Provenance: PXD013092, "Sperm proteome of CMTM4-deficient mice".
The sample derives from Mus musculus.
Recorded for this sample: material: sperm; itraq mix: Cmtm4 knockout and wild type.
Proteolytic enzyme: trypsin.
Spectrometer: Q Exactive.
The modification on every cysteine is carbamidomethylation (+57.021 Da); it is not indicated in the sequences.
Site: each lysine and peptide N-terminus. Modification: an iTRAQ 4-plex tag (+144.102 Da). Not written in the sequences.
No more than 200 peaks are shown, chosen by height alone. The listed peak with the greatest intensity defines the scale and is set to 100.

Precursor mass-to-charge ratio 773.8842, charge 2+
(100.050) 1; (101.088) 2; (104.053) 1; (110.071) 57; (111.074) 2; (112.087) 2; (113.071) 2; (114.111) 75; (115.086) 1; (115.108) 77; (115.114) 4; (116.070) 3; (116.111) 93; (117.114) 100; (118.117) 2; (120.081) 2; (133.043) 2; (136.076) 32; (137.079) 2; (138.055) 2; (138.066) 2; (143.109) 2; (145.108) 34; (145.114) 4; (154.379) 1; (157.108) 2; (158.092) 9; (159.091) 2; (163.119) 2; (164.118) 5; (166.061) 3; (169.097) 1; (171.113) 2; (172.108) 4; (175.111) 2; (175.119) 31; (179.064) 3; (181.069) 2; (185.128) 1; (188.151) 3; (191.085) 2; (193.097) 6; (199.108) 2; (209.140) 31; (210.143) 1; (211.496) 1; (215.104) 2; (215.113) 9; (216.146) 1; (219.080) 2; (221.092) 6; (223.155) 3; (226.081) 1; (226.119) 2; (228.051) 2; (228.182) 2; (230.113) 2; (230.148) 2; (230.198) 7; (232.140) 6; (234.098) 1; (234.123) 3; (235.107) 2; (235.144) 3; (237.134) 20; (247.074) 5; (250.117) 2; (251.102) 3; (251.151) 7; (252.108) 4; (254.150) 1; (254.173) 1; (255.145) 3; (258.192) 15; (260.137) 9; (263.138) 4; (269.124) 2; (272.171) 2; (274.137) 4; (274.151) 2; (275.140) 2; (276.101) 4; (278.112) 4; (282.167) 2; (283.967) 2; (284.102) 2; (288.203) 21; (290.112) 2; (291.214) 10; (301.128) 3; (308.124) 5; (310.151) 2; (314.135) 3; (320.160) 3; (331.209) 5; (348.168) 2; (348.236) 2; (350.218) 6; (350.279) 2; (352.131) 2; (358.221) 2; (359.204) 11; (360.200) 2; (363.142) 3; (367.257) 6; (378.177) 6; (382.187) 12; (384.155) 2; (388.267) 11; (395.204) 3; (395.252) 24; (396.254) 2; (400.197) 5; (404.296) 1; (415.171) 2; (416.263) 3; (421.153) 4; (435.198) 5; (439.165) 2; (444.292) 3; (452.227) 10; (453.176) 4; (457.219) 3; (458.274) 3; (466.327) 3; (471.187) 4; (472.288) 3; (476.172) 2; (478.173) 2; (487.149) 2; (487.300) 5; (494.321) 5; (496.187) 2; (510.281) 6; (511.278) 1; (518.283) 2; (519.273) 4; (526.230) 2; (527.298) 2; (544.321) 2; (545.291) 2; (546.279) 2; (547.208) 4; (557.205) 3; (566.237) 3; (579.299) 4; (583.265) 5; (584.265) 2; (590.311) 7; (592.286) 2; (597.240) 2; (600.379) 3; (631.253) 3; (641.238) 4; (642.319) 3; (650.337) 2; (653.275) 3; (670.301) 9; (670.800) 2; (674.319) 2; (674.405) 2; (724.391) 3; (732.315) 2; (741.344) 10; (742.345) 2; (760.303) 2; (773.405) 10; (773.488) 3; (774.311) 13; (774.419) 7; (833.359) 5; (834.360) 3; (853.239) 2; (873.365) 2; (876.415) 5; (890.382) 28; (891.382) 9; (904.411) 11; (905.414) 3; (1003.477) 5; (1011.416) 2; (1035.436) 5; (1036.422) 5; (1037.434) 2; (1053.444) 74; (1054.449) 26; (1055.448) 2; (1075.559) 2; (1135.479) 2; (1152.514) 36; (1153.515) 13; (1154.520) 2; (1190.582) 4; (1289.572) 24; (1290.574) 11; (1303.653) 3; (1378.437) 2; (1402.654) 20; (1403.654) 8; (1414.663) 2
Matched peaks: 175.119 is y1+ +R; 232.140 is y2+ +G; 395.204 is y3+ +Y; 452.227 is y4+ +G; 583.265 is y5+ +M; 670.301 is y6+ +S; 833.359 is y7+ +Y; 890.382 is y8+ +G; 1053.444 is y9+ +Y; 1152.514 is y10+ +V; 1289.572 is y11+ +H; 258.192 is b1+ +I; 395.252 is b2+ +H; 494.321 is b3+ +V; 157.108 is y1-H2O+; 158.092 is y1-NH3+; 215.113 is y2-NH3+; 378.177 is y3-NH3+; 435.198 is y4-NH3+; 566.237 is y5-NH3+; 653.275 is y6-NH3+; 1035.436 is y9-H2O+; 1036.422 is y9-NH3+; 1135.479 is y10-NH3+; 230.198 is a1+; 367.257 is a2+; 466.327 is a3+; 191.085 is int. SM-CO; 193.097 is int. YG-CO; 209.140 is int. HV-CO; 219.080 is int. SM; 221.092 is int. YG; 235.144 is int. VY-CO; 237.134 is int. HV; 251.102 is int. YS; 263.138 is int. VY; 276.101 is int. SMG; 278.112 is int. GYG; 290.112 is int. GYS-H2O; 308.124 is int. GYS; 320.160 is int. VYG; 352.131 is int. MGY; 384.155 is int. YGY; 400.197 is int. HVY; 439.165 is int. GYSM; 457.219 is int. HVYG; 471.187 is int. YGYS; 104.053 is imm. M; 110.071 is imm. H; 112.087 is imm. R-NH3; 136.076 is imm. Y; 145.108 is whole tag; 114.111 is tag reporter; 115.108 is tag reporter; 115.114 is tag reporter; 116.111 is tag reporter; 117.114 is tag reporter; 111.074 is imm. H 13C; 118.117 is tag reporter 13C; 137.079 is imm. Y 13C; 210.143 is int. HV-CO 13C; 396.254 is b2+ 13C; 584.265 is y5+ 13C; 834.360 is y7+ 13C; 891.382 is y8+ 13C; 1037.434 is y9-NH3+ 13C; 1054.449 is y9+ 13C; 1055.448 is y9+ 13C2; 1153.515 is y10+ 13C; 1154.520 is y10+ 13C2; 1290.574 is y11+ 13C
Likeliest peptide: IHVYGYSMGYGR
P(correct): 99%
Lower-ranked matches: none in contention
Mods: only the fixed ones; Theoretical neutral mass: 1545.7520 Da; Bonds covered: 11 of 11; Neutral mass: 1545.754 Da